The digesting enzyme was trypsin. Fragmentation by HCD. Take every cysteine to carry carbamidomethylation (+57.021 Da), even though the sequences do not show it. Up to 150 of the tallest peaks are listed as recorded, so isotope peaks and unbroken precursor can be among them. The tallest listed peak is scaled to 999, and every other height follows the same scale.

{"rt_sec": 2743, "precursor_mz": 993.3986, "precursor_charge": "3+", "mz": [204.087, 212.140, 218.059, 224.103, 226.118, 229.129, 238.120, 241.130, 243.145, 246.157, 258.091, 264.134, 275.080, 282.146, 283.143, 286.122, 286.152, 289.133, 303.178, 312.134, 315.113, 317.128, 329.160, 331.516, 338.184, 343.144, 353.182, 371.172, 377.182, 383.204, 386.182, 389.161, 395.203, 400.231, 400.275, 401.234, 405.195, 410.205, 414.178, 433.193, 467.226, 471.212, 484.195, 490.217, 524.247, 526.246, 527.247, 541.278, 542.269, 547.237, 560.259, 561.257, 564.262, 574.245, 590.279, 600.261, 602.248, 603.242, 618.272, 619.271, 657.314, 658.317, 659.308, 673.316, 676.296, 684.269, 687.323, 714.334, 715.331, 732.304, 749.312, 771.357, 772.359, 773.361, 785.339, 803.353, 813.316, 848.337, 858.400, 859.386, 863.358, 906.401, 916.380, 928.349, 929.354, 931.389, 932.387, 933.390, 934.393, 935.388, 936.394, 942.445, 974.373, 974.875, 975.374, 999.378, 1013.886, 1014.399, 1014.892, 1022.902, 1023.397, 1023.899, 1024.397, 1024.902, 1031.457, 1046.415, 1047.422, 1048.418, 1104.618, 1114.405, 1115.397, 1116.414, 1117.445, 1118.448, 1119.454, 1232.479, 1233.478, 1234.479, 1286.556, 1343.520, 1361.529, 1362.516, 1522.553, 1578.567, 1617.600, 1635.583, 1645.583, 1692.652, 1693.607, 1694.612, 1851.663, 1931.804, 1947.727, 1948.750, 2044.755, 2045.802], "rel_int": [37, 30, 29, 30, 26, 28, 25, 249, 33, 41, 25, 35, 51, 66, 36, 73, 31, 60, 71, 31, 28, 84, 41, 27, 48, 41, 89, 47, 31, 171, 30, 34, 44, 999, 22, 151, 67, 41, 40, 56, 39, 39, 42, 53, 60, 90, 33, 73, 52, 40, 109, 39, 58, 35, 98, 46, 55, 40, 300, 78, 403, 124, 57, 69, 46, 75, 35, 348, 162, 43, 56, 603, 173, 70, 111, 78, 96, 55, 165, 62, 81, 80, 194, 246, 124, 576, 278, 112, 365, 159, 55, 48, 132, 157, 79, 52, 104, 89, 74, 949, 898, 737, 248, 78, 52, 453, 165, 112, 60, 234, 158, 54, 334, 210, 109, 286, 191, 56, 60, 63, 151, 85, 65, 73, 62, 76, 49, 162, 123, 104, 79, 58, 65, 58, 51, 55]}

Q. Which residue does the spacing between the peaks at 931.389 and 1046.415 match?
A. gap=115.026; residue=aspartate (D); residue mass=115.027

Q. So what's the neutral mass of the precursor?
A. It comes to 2977.174 Da, via (m/z − 1.00728) × 3.

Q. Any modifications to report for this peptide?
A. Negative.

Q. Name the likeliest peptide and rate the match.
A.
1) GAGMPGMFGGAPPSAGGGCEDADCGGPCPGAR: 99%

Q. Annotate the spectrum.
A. int(GC) at 218.059; int(GAP) at 226.118; y2-17 at 229.129; y2 at 246.157; int(PC) at 258.091; int(PPS-18) at 264.134; int(GGC) at 275.080; int(PPS) at 282.146; int(GMP) at 286.122; y3-17 at 286.152; a4 at 289.133; y3 at 303.178; int(GPC) at 315.113; b4 at 317.128; y6^2 at 329.160; int(GMPG) at 343.144; int(APPS) at 353.182; y4-17 at 383.204; y8^2 at 386.182; y4 at 400.231; y4 13C at 401.234; int(PPSAG) at 410.205; b5 at 414.178; int(PGMF) at 433.193; int(PPSAGG) at 467.226; int(PGMFGG) at 547.237; y5 at 560.259; a7 at 574.245; b7 at 602.248; y6 at 657.314; y6 13C at 658.317; y7 at 714.334; y7 13C at 715.331; b8 at 749.312; y8 at 771.357; y8 13C at 772.359; y8 13C2 at 773.361; b10 at 863.358; a11 at 906.401; b11-18 at 916.380; y9 at 931.389; y9 13C at 932.387; y9 13C2 at 933.390; b11 at 934.393; b11 13C at 935.388; b11 13C2 at 936.394; y20^2 at 974.373; y20^2 13C at 974.875; y20^2 13C2 at 975.374; y21-18^2 at 1013.886; y21^2 at 1022.902; y21^2 13C at 1023.397; y21^2 13C2 at 1023.899; y21^2 13C3 at 1024.397; b12 at 1031.457; y10 at 1046.415; y10 13C at 1047.422; y10 13C2 at 1048.418; y11 at 1117.445; y11 13C at 1118.448; y11 13C2 at 1119.454; y12 at 1232.479; y12 13C at 1233.478; y12 13C2 at 1234.479; b15 at 1286.556; y13-18 at 1343.520; y13 at 1361.529; y15 at 1578.567; y16-18 at 1617.600; y16 at 1635.583; y20 at 1947.727

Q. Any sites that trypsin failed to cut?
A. No missed cleavages.

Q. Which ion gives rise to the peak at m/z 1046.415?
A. It is y10 at m/z 1046.415: the last 10 residues (DCGGPCPGAR), charge 1+.